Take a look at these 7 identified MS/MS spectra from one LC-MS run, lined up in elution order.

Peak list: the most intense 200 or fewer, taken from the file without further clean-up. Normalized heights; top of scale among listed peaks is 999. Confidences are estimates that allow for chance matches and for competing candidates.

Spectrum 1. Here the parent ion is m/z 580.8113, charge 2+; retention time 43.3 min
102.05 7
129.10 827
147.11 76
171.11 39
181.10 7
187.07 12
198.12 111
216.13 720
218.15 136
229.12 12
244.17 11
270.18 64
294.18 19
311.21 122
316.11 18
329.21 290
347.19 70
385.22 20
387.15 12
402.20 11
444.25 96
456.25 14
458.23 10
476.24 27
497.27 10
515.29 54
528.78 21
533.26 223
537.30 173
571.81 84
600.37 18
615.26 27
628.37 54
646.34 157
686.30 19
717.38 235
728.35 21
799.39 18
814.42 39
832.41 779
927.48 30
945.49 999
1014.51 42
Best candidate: SKIDALGEEAK 0.99
Mods: none | Precursor error: -0.4 ppm | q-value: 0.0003 | Precursor neutral mass: 1159.608 Da
What each peak is: y9 = 945.49, y1-H2O = 129.10, y8 = 832.41, b2 = 216.13, y7 = 717.38, y5 = 533.26, y10²⁺ = 537.30, y6 = 646.34, y2 = 218.15, b3-H2O = 311.21, b2-H2O = 198.12, b4 = 444.25, prec-H2O²⁺ = 571.81, y1 = 147.11, y3 = 347.19, b6 = 628.37, b5 = 515.29, b10 = 1014.51, internal LG = 171.11, y9-H2O = 927.48, y4 = 476.24, y10-NH3²⁺ = 528.78, internal GEE = 316.11, internal GEEA = 387.15, internal ID = 229.12, internal DA = 187.07, b5-H2O = 497.27, y4-H2O = 458.23, imm. E = 102.05

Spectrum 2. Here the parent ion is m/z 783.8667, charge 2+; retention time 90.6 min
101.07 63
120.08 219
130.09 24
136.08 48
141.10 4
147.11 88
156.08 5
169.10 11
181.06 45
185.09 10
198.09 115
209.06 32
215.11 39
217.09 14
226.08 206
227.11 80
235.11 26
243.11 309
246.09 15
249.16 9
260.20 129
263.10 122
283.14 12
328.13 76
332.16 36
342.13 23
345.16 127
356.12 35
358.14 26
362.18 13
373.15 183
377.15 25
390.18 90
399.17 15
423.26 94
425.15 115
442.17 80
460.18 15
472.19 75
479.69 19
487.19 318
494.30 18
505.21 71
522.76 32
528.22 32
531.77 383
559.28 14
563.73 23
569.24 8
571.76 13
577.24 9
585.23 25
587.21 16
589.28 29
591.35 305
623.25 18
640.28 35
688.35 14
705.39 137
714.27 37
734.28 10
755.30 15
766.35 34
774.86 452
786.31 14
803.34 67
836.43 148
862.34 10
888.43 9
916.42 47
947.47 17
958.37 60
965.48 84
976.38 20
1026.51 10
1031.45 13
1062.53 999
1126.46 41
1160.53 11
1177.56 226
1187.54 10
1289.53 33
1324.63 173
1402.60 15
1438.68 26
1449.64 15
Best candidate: QNFDPEMNPAYLK 0.99
Mods: none | Precursor error: +0.3 ppm | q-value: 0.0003 | Precursor neutral mass: 1565.719 Da
What each peak is: y9 = 1062.53, prec-H2O²⁺ = 774.86, y9²⁺ = 531.77, b4-H2O = 487.19, b2 = 243.11, y5 = 591.35, y10 = 1177.56, imm. F = 120.08, b2-NH3 = 226.08, b3-NH3 = 373.15, y11 = 1324.63, y7 = 836.43, y6 = 705.39, y2 = 260.20, internal FD = 263.10, y3 = 423.26, b3 = 390.18, y1 = 147.11, y8 = 965.48, internal PEMN = 472.19, b4 = 505.21, a1 = 101.07, b8-H2O = 958.37, imm. Y = 136.08, b10-H2O = 1126.46, a2 = 215.11, b6-NH3 = 714.27, internal PAY = 332.16, internal PEMNPA = 640.28, b11-H2O = 1289.53, y9-H2O²⁺ = 522.76, y10²⁺ = 589.28, internal PEM = 358.14, y12 = 1438.68, internal AY = 235.11, internal NFD = 377.15, b5-NH3 = 585.23, y1-NH3 = 130.09, internal DPE = 342.13, b8 = 976.38, y4 = 494.30, y8-H2O = 947.47, internal MN = 246.09, b12-H2O = 1402.60, a3 = 362.18, internal NPA = 283.14, internal PA = 169.10, y10-NH3 = 1160.53, b7 = 862.34, internal PEMNP = 569.24, internal PA-CO = 141.10

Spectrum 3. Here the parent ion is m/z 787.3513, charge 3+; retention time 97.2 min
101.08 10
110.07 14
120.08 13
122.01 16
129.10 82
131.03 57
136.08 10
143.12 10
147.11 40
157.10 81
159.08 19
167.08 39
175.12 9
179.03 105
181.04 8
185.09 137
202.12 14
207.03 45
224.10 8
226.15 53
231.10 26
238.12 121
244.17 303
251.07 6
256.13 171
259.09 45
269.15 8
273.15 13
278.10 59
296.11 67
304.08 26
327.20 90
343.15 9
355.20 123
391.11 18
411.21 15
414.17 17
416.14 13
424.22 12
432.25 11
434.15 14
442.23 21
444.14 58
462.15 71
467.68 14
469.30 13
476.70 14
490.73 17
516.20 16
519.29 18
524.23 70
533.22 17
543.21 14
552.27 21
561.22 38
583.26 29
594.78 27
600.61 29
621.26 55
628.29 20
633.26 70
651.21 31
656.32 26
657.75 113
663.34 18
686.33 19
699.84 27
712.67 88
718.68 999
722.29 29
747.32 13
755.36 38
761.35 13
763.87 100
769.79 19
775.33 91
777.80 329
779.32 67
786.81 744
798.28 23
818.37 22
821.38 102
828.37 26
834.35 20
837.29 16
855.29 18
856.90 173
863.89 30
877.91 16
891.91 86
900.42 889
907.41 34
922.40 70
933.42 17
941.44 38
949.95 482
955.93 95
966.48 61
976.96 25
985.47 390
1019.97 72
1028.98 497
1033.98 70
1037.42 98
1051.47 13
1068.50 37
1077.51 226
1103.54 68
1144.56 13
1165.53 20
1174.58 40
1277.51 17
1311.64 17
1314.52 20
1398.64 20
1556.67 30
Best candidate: GC[Methylthio]PSAVSADQSHAHWFNFQPK 0.99
Mods: methylthio (MMTS) blocking on C2 | Precursor error: +2.5 ppm | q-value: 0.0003 | Precursor neutral mass: 2359.032 Da
What each peak is: y19³⁺ = 718.68, y15²⁺ = 900.42, y18²⁺ = 1028.98, y16²⁺ = 949.95, y17²⁺ = 985.47, y2 = 244.17, y19²⁺ = 1077.51, y14²⁺ = 856.90, internal PSA = 256.13, internal PS = 185.09, y3-NH3 = 355.20, internal PSA-H2O = 238.12, a2 = 179.03, y13²⁺ = 821.38, y12²⁺ = 763.87, y15-NH3²⁺ = 891.91, y1-H2O = 129.10, internal PS-CO = 157.10, y18-H2O²⁺ = 1019.97, b5 = 462.15, y8 = 1103.54, y7 = 966.48, b5-H2O = 444.14, b2 = 207.03, y1 = 147.11, y9 = 1174.58, internal PS-H2O = 167.08, y16-NH3²⁺ = 941.44, y12-NH3²⁺ = 755.36, b6 = 561.22, y19-H2O²⁺ = 1068.50, y11²⁺ = 699.84, y10²⁺ = 656.32, b3 = 304.08, y17-NH3²⁺ = 976.96, y8²⁺ = 552.27, internal PSAVS = 442.23, y18³⁺ = 686.33, y4 = 519.29, b4 = 391.11, a6 = 533.22, y10 = 1311.64, b6-H2O = 543.21, imm. H = 110.07, a5 = 434.15, imm. F = 120.08

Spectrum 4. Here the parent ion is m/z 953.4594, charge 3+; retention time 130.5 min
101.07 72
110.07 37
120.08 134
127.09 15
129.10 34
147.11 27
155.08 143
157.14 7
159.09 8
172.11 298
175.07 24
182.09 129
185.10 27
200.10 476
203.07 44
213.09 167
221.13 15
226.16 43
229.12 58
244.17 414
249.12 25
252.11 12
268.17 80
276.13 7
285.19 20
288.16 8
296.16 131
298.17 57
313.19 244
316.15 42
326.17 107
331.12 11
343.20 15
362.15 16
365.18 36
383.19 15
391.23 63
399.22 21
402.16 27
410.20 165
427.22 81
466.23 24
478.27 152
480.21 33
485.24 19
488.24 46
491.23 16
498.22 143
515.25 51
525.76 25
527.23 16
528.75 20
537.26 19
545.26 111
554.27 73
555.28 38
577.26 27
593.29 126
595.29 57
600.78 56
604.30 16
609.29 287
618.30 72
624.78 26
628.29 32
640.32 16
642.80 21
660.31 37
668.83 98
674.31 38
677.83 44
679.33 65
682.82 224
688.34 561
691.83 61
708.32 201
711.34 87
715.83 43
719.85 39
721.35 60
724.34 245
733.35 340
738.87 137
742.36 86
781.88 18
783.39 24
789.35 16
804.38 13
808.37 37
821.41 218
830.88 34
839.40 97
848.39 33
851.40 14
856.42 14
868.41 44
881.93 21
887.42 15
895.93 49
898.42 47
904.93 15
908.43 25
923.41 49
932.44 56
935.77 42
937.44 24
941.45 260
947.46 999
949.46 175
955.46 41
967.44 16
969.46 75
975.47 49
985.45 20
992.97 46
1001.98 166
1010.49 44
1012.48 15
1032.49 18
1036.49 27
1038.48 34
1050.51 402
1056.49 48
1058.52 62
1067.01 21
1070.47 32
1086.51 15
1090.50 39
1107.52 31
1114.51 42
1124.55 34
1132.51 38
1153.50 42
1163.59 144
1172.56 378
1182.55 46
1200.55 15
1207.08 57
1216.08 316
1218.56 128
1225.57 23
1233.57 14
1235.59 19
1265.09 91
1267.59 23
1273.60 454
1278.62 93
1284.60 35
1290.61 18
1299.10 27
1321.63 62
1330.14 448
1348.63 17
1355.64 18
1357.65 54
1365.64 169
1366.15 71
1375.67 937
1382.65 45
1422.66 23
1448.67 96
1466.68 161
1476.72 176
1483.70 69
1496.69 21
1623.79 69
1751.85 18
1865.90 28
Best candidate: QAIDSPMLHNQFTPDITQIDDSFPK 0.99
Mods: none | Precursor error: -1.0 ppm | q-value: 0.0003 | Precursor neutral mass: 2857.356 Da
What each peak is: prec-H2O³⁺ = 947.46, y12 = 1375.67, y12²⁺ = 688.34, b2 = 200.10, y22²⁺ = 1273.60, y23²⁺ = 1330.14, y2 = 244.17, y9 = 1050.51, y20²⁺ = 1172.56, b13-H2O²⁺ = 733.35, y21²⁺ = 1216.08, a2 = 172.11, b11-H2O²⁺ = 609.29, b3 = 313.19, b12-H2O²⁺ = 682.82, y7 = 821.41, y6 = 708.32, y13 = 1476.72, y8 = 949.46, internal PD = 213.09, y17²⁺ = 1001.98, b4-H2O = 410.20, b13-NH3 = 1466.68, y4 = 478.27, y10 = 1163.59, b5-NH3 = 498.22, y13²⁺ = 738.87, imm. F = 120.08, b3-NH3 = 296.16, b2-H2O = 182.09, b11-NH3 = 1218.56, y5 = 593.29, b10-H2O²⁺ = 545.26, internal PDI = 326.17, b8-NH3 = 839.40, y11 = 1278.62, y22-NH3²⁺ = 1265.09, b13²⁺ = 742.36, internal TPDI = 427.22, b10²⁺ = 554.27, b11²⁺ = 618.30, a1 = 101.07, b13 = 1483.70, y14 = 1623.79, y12-H2O²⁺ = 679.33, y3 = 391.23, y18²⁺ = 1058.52, y23-NH3²⁺ = 1321.63, b12²⁺ = 691.83, internal PMLHNQ = 721.35, y21-H2O²⁺ = 1207.08, y8-NH3 = 932.44, y12-H2O = 1357.65, b5 = 515.25, b9-H2O = 975.47, b16-H2O²⁺ = 895.93, b21-NH3²⁺ = 1182.55, b9-H2O²⁺ = 488.24, y17-H2O²⁺ = 992.97, b12 = 1382.65, internal DS = 203.07, b18-H2O²⁺ = 1010.49, y2-H2O = 226.16, internal IDS = 316.15, b17²⁺ = 955.46, b10-NH3 = 1090.50, internal PDITQ = 555.28, imm. H = 110.07, b20-H2O²⁺ = 1124.55, b15²⁺ = 848.39, b10 = 1107.52, y16 = 1865.90, b23-H2O²⁺ = 1299.10, y1 = 147.11, y9²⁺ = 525.76, internal FT = 249.12, internal DS-CO = 175.07, y8-H2O²⁺ = 466.23, b22-H2O²⁺ = 1225.57, b19-H2O²⁺ = 1067.01, a3 = 285.19, b11 = 1235.59, y15 = 1751.85, y9-H2O = 1032.49, b14-H2O²⁺ = 781.88, internal NQFT = 491.23, b16²⁺ = 904.93, internal ITQ = 343.20, internal FT-CO = 221.13, b8 = 856.42, y7-NH3 = 804.38, internal HN = 252.11, internal QF = 276.13

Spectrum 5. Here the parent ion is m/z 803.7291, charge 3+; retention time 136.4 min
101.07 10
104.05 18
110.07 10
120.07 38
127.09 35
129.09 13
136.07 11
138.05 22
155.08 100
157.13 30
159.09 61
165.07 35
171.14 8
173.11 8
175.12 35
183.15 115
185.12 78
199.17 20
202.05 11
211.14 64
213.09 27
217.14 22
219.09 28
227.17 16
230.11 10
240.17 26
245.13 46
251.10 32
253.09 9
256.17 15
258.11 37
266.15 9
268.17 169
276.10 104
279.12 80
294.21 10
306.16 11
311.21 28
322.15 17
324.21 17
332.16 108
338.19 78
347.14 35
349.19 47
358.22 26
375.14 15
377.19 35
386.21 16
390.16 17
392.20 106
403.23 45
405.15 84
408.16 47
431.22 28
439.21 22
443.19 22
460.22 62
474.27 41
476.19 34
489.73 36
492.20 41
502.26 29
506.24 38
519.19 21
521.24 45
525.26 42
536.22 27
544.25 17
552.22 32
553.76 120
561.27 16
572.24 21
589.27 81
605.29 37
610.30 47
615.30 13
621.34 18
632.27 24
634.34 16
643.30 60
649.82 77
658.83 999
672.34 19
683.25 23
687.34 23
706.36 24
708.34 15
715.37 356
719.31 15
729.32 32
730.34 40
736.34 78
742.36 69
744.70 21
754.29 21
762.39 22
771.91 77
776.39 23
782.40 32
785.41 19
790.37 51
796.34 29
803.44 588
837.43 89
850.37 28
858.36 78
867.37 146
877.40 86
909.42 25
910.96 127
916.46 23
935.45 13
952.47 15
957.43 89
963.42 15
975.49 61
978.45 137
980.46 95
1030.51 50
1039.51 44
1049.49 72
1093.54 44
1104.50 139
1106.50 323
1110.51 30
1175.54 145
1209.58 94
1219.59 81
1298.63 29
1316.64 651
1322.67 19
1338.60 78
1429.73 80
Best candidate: LAM[Oxidation]QEFMILPIGATSFHEAMR 0.99
Mods: oxidation on M3 | Precursor error: -1.5 ppm | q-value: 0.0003 | Precursor neutral mass: 2408.165 Da
What each peak is: y12²⁺ = 658.83, y12 = 1316.64, y13²⁺ = 715.37, y10 = 1106.50, b3-CH4SO = 268.17, b7 = 867.37, y8 = 978.45, y16²⁺ = 910.96, y10²⁺ = 553.76, b3 = 332.16, internal FMI = 392.20, internal M[Oxidation]Q = 276.10, b8 = 980.46, y15²⁺ = 837.43, y7 = 877.40, y11 = 1219.59, b5 = 589.27, internal FM = 279.12, y13 = 1429.73, b6 = 736.34, y12-H2O²⁺ = 649.82, y14²⁺ = 771.91, y9 = 1049.49, y19³⁺ = 742.36, b4 = 460.22, y17²⁺ = 975.49, y5 = 643.30, y6 = 790.37, y18-H2O²⁺ = 1030.51, internal EFM = 408.16, y11²⁺ = 610.30, internal MI = 245.13, internal EFMI = 521.24, b9 = 1093.54, y18²⁺ = 1039.51, y4 = 506.24, internal QE = 258.11, y8²⁺ = 489.73, y1 = 175.12, a2 = 157.13, y12-H2O = 1298.63, internal QEFM = 536.22, internal MIL = 358.22, y13-H2O²⁺ = 706.36, b8-CH4SO = 916.46, b4-NH3 = 443.19, y7²⁺ = 439.21, internal MI-CO = 217.14, b5-NH3 = 572.24, b6-CH4SO = 672.34, imm. M = 104.05, y5²⁺ = 322.15, internal IL = 227.17, a5 = 561.27, b17²⁺ = 952.47, b6-NH3 = 719.31, a6 = 708.34, y2 = 306.16, imm. Q = 101.07, imm. H = 110.07, internal GAT = 230.11

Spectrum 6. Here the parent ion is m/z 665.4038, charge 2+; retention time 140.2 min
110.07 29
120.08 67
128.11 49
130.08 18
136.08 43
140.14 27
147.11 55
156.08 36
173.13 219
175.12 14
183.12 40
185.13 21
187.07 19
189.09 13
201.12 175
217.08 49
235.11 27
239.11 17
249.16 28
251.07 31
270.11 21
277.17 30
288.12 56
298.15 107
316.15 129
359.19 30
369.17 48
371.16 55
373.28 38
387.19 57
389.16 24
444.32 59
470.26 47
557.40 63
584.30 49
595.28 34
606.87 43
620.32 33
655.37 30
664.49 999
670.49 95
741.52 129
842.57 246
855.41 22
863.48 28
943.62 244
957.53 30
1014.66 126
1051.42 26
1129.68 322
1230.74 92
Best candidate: VTDATTAILALIK 0.99
Mods: none | Precursor error: +1.1 ppm | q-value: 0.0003 | Precursor neutral mass: 1328.793 Da
What each peak is: y11 = 1129.68, y8 = 842.57, y9 = 943.62, a2 = 173.13, b2 = 201.12, b3 = 316.15, y7 = 741.52, y10 = 1014.66, y6 = 670.49, y12 = 1230.74, y5 = 557.40, y4 = 444.32, b4 = 387.19, internal TDA = 288.12, y1 = 147.11, internal TD = 217.08, y12-H2O²⁺ = 606.87, y3 = 373.28, b10 = 957.53, a4 = 359.19, internal TDAT = 389.16, internal AI = 185.13, internal TDA-H2O = 270.11, internal DA = 187.07, y1-NH3 = 130.08, internal TD-CO = 189.09

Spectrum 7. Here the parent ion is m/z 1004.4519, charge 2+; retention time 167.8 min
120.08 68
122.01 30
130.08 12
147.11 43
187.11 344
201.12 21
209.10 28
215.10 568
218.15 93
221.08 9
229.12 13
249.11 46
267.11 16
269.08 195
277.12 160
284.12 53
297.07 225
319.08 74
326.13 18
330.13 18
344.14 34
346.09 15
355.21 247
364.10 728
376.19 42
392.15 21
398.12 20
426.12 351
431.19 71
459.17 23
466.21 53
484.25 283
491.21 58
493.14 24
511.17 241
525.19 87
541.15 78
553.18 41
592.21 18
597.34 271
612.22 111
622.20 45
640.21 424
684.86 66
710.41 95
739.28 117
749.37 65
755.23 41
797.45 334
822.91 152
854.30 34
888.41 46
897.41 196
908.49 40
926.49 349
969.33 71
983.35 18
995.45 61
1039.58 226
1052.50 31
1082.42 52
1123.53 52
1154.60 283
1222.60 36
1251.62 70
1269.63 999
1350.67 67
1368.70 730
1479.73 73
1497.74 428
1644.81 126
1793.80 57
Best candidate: DVC[Methylthio]FEVDDLESIIEHAK 0.99
Mods: methylthio (MMTS) blocking on C3 | Precursor error: -3.6 ppm | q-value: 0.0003 | Precursor neutral mass: 2006.889 Da
What each peak is: y11 = 1269.63, y12 = 1368.70, b3 = 364.10, b2 = 215.10, y13 = 1497.74, b5 = 640.21, internal C[Methylthio]FE = 426.12, y8 = 926.49, a2 = 187.11, y7 = 797.45, y4 = 484.25, y10 = 1154.60, y5 = 597.34, y3 = 355.21, b4 = 511.17, y9 = 1039.58, internal C[Methylthio]F = 297.07, y15²⁺ = 897.41, internal C[Methylthio]F-CO = 269.08, internal FE = 277.12, y14²⁺ = 822.91, y14 = 1644.81, b6 = 739.28, a5 = 612.22, y2 = 218.15, internal VC[Methylthio]FE = 525.19, y13-H2O = 1479.73, b8 = 969.33, y11-H2O = 1251.62, imm. F = 120.08, y12²⁺ = 684.86, y13²⁺ = 749.37, prec-H2O²⁺ = 995.45, internal FEVD = 491.21, y15 = 1793.80, b9 = 1082.42, y15-H2O²⁺ = 888.41, b5-H2O = 622.20, y1 = 147.11, internal FEV = 376.19, y8-H2O = 908.49, b7 = 854.30, internal EVD = 344.14, internal HA = 209.10, internal EVDD = 459.17, y2-NH3 = 201.12, internal VDD = 330.13, internal EVD-H2O = 326.13, internal EH = 267.11, b3-H2O = 346.09, internal EV = 229.12, y1-NH3 = 130.08

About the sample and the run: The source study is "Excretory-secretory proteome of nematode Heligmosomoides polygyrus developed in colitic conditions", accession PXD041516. Organism: Heligmosomoides polygyrus bakeri. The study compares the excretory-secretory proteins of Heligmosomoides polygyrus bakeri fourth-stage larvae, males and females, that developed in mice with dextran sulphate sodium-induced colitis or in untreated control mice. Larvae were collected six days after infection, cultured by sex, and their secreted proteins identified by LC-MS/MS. Sample details: material: excretory-secretory products; time: L4 stage (6 days post infection). Digestion protease: trypsin. Instrument used: LTQ Orbitrap Elite.